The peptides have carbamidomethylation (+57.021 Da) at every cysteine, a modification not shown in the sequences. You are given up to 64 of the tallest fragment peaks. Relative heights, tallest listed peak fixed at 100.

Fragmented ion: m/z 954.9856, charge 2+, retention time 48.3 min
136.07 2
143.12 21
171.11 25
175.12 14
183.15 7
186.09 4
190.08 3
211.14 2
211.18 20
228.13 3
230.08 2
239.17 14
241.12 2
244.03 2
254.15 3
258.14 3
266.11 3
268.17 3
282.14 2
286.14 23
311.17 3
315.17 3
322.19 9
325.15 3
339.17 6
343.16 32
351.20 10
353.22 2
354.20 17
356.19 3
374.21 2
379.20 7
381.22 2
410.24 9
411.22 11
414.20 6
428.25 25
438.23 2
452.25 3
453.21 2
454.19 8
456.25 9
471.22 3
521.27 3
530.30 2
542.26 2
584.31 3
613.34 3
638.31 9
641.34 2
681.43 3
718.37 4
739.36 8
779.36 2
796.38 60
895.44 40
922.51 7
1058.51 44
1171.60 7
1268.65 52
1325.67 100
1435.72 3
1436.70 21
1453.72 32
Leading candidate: GLDGLQGPIYVGTGCVFR
Certainty: 50%
Other possibilities: GLDGIQGPIYVGTGCVFR (50%)
Mass alone cannot separate the I and L versions.
Identified fragments (top candidate):
136.07 2 imm(Y)
143.12 21 a2
171.11 25 b2
175.12 14 y1
183.15 7 internal PI-CO
186.09 4 internal QG
190.08 3 ?
211.14 2 internal PI
211.18 20 ?
228.13 3 ?
230.08 2 ?
239.17 14 ?
241.12 2 ?
244.03 2 ?
254.15 3 ?
258.14 3 a3
266.11 3 ?
268.17 3 internal GPI
282.14 2 ?
286.14 23 b3
311.17 3 ?
315.17 3 a4
322.19 9 y2
325.15 3 b4-H2O
339.17 6 ?
343.16 32 b4
351.20 10 ?
353.22 2 ?
354.20 17 ?
356.19 3 internal GLQG
374.21 2 internal PIY
379.20 7 ?
381.22 2 ?
410.24 9 ?
411.22 11 ?
414.20 6 internal DGLQ
428.25 25 a5
438.23 2 b5-H2O
452.25 3 ?
453.21 2 ?
454.19 8 ?
456.25 9 b5
471.22 3 ?
521.27 3 ?
530.30 2 internal PIYVG
542.26 2 ?
584.31 3 b6
613.34 3 ?
638.31 9 y5
641.34 2 ?
681.43 3 ?
718.37 4 y13-H2O^2
739.36 8 y6
779.36 2 ?
796.38 60 y7
895.44 40 y8
922.51 7 ?
1058.51 44 y9
1171.60 7 y10
1268.65 52 y11
1325.67 100 y12
1435.72 3 y13-H2O
1436.70 21 y13-NH3
1453.72 32 y13

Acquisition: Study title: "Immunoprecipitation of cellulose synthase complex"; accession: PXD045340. The sample was sourced from Arabidopsis thaliana. Recorded for this sample: material: seedlings; genotype: expressing LTi6b-GFP; treatment: control bait LTi6b-GFP; time: 10 days old; extract: GFP-Trap immunoprecipitation, on-bead trypsin digest. The protein sample was treated with trypsin for digestion. Data were collected with HCD fragmentation on Q Exactive.